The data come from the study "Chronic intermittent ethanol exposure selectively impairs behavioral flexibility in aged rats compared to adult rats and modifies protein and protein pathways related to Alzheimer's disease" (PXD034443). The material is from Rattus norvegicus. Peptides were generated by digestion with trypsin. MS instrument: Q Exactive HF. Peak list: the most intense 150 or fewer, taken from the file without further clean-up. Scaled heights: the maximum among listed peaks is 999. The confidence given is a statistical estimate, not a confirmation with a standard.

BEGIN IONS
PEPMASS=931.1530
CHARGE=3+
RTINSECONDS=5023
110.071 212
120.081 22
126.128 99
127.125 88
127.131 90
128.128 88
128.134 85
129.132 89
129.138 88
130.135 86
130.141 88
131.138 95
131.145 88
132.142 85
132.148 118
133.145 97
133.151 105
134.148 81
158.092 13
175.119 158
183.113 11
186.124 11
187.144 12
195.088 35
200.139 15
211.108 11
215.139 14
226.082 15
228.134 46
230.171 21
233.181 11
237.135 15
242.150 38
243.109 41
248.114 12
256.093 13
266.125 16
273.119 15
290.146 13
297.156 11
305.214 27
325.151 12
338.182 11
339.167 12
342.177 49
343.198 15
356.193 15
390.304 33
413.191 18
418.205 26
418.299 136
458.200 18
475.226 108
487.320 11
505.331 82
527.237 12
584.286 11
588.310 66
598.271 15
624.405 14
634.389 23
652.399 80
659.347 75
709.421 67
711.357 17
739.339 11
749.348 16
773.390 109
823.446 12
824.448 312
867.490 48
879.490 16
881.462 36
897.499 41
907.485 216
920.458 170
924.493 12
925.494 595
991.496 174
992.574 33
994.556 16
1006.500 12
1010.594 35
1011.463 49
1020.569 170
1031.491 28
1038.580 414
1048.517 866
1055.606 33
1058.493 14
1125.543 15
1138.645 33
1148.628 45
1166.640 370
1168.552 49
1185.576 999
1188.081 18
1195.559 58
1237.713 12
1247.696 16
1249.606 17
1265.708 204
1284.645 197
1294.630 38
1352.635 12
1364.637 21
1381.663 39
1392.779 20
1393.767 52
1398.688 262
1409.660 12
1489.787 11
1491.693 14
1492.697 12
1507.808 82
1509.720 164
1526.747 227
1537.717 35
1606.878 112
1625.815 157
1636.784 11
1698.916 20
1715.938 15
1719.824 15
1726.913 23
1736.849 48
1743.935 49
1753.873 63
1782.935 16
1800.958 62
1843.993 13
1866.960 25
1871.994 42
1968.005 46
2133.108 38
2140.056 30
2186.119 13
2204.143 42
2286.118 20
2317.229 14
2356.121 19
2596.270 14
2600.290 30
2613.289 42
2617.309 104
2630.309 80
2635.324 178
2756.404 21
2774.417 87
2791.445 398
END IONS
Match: (+304.21)-LSFGDTLQVQNVHGAFNALGGADR
Certainty: 0.99
Modifications: a TMTpro tag on the N-terminus; Formula: C116[13C]7H192N34[15N]2O38; Error: -0.1 ppm; Backbone bonds with an ion: 22 of 23; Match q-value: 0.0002
Ions assigned: 175.119 [y1] | 290.146 [y2] | 418.205 [y4] | 475.226 [y5] | 588.310 [y6] | 659.347 [y7] | 773.390 [y8] | 920.458 [y9] | 991.496 [y10] | 1048.517 [y11] | 1185.576 [y12] | 1284.645 [y13] | 1398.688 [y14] | 1526.747 [y15] | 1625.815 [y16] | 1753.873 [y17] | 1866.960 [y18] | 1968.005 [y19] | 2140.056 [y21] | 418.299 [b1] | 505.331 [b2] | 652.399 [b3] | 709.421 [b4] | 824.448 [b5] | 925.494 [b6] | 1038.580 [b7] | 1166.640 [b8] | 1265.708 [b9] | 1393.767 [b10] | 1507.808 [b11] | 1606.878 [b12] | 1743.935 [b13] | 1800.958 [b14] | 1871.994 [b15] | 2133.108 [b17] | 2204.143 [b18] | 2317.229 [b19] | 158.092 [y1-NH3] | 273.119 [y2-NH3] | 458.200 [y5-NH3] | 1031.491 [y11-NH3] | 1168.552 [y12-NH3] | 584.286 [y12-H2O^2] | 1381.663 [y14-NH3] | 1509.720 [y15-NH3] | 1736.849 [y17-NH3] | 487.320 [b2-H2O] | 634.389 [b3-H2O] | 907.485 [b6-H2O] | 1020.569 [b7-H2O] | 1148.628 [b8-H2O] | 1247.696 [b9-H2O] | 1489.787 [b11-H2O] | 1726.913 [b13-NH3] | 1782.935 [b14-H2O] | 2186.119 [b18-H2O] | 2600.290 [b23-NH3] | 390.304 [a1] | 624.405 [a3] | 897.499 [a6] | 1138.645 [a8] | 1237.713 [a9] | 1715.938 [a13] | 1843.993 [a15] | 2791.445 [p] | 187.144 [TL-CO internal] | 195.088 [HG internal] | 200.139 [QV-CO internal] | 215.139 [TL internal] | 228.134 [QV internal] | 237.135 [VH internal] | 242.150 [LQ internal] | 243.109 [QN internal] | 266.125 [HGA internal] | 342.177 [VQN internal] | 343.198 [TLQ internal] | 356.193 [QVQ internal] | 413.191 [HGAF internal] | 110.071 [Imm-H] | 120.081 [Imm-F] | 305.214 [whole tag] | 126.128 [reporter ion] | 127.125 [reporter ion] | 127.131 [reporter ion] | 128.128 [reporter ion] | 128.134 [reporter ion] | 129.132 [reporter ion] | 129.138 [reporter ion] | 130.135 [reporter ion] | 130.141 [reporter ion] | 131.138 [reporter ion] | 131.145 [reporter ion] | 132.142 [reporter ion] | 132.148 [reporter ion] | 133.145 [reporter ion] | 133.151 [reporter ion] | 134.148 [reporter ion]